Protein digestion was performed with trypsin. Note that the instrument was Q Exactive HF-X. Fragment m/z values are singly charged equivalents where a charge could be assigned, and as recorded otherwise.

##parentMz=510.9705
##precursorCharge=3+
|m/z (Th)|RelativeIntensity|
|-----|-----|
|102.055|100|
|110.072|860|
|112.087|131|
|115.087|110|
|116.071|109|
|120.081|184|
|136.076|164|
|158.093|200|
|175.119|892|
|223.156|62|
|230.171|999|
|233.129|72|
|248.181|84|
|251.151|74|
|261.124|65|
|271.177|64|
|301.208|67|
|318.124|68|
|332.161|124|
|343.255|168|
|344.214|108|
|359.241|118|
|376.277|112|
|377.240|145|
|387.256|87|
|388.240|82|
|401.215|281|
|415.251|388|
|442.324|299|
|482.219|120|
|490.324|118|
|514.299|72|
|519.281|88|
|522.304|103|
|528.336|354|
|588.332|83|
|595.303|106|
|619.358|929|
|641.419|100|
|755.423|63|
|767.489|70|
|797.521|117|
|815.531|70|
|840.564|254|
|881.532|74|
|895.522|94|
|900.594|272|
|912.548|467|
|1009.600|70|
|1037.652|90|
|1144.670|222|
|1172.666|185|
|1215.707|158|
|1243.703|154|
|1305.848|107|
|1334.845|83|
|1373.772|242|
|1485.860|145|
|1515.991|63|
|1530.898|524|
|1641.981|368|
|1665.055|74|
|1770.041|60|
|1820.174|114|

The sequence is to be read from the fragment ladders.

Taking the precursor at m/z 510.9705 with its charge of 3+, we get a neutral mass of 1529.890 Da.

Reading from the C-terminal end, the y series starts at water plus a proton (19.018):
y1 175.119: +156.101 = R
y3 359.241: +184.122 = a gap consistent with A + L/I
y4 522.304: +163.063 = Y
y5 619.358: +97.054 = P
Step from the last y ion to MH+: 911.54 = a gap of unknown composition

The b series is read from the N-terminus and starts from a proton (1.007):
b1 344.214: +343.207 = N with the terminal +229.16
b2 415.251: +71.037 = A
b3 528.336: +113.085 = L/I
b4 641.419: +113.083 = L/I
b5 797.521: +156.102 = R
b6 912.548: +115.027 = D
b7 1009.600: +97.052 = P
b8 1172.666: +163.066 = Y
b9 1243.703: +71.037 = A
MH+ - H2O - last b ion: 269.18 = a gap consistent with L/I + R

Given the precursor mass, the b ion at 1243.703 and the y ion at 175.119 break bonds that are 113.08 apart: L/I

The match is the peptide [TMT6plex]-NALLRDPYALR. Its calculated mass is 1529.888 Da. These steps cannot tell L from I.

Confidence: 99%
Marked peaks: 230.17 -> whole tag; 619.36 -> y(5)+; 175.12 -> y(1)+; 1530.90 -> p+; 912.55 -> b(6)+; 415.25 -> b(2)+; 528.34 -> b(3)+; 1144.67 -> a(8)+; 158.09 -> y(1)-NH3+; 1172.67 -> b(8)+; 136.08 -> imm(Y); 1215.71 -> a(9)+; 1243.70 -> b(9)+; 112.09 -> imm(R-NH3); 332.16 -> internal PYA; 359.24 -> y(3)+; 797.52 -> b(5)+; 344.21 -> b(1)+; 522.30 -> y(4)+; 641.42 -> b(4)+; 895.52 -> b(6)-NH3+; 387.26 -> a(2)+; 1009.60 -> b(7)+; 271.18 -> y(2)-NH3+